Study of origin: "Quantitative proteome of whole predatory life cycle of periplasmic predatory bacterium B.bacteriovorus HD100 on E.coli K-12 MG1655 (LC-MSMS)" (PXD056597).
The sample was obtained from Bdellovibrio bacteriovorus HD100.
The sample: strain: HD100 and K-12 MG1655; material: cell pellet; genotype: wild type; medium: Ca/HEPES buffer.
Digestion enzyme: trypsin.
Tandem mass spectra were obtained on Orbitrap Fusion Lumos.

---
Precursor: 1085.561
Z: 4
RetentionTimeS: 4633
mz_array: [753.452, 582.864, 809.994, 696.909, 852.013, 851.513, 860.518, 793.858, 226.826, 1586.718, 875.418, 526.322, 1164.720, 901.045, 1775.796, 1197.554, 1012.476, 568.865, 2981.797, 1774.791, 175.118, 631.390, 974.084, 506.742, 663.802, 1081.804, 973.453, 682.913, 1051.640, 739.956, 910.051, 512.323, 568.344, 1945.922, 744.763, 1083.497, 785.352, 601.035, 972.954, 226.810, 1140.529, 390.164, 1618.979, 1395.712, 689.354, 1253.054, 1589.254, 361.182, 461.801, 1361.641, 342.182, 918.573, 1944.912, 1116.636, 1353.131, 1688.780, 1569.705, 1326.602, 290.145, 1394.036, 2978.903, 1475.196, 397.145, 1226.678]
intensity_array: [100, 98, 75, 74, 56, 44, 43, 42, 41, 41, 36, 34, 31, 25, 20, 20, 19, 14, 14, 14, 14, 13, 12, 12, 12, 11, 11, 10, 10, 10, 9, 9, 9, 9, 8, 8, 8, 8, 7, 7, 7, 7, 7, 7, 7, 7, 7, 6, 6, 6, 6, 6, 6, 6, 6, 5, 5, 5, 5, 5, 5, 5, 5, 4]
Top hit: (+304.21)-K(+304.21)GQELPMLITVQNNGYGISTPYEGQHGETNIADR
Certainty: secure
Modifications: a TMTpro tag on the N-terminus and a TMTpro tag on K1
Chemical formula: C176[13C]14H302N48[15N]4O61S
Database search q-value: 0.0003
From protein: 2-oxoisovalerate dehydrogenase subunit alpha (Bd0972, Q6MP90)
Annotated peaks: {"y1": 175.118, "y2": 290.145, "y3": 361.182, "y6": 689.354, "y8": 875.418, "y9": 1012.476, "y9++": 506.742, "y10": 1140.529, "y11": 1197.554, "y12": 1326.602, "y12++": 663.802, "y14": 1586.718, "y14++": 793.858, "y16": 1774.791, "y18": 1944.912, "y18++": 972.954, "b3++": 461.801, "b4": 1051.640, "b4++": 526.322, "b5": 1164.720, "b5++": 582.864, "b6++": 631.390, "b7++": 696.909, "b8++": 753.452, "b9": 1618.979, "b9++": 809.994, "b10++": 860.518, "b11++": 910.051, "b12++": 974.084, "b15++": 1116.636, "b17++": 1226.678, "y14-NH3++": 785.352, "b10-H2O++": 851.513, "b10-NH3++": 852.013, "b11-H2O++": 901.045, "int(LPM)": 342.182, "int(PYE)": 390.164, "y18++ iso1": 973.453, "y16 iso1": 1775.796, "y18 iso1": 1945.922}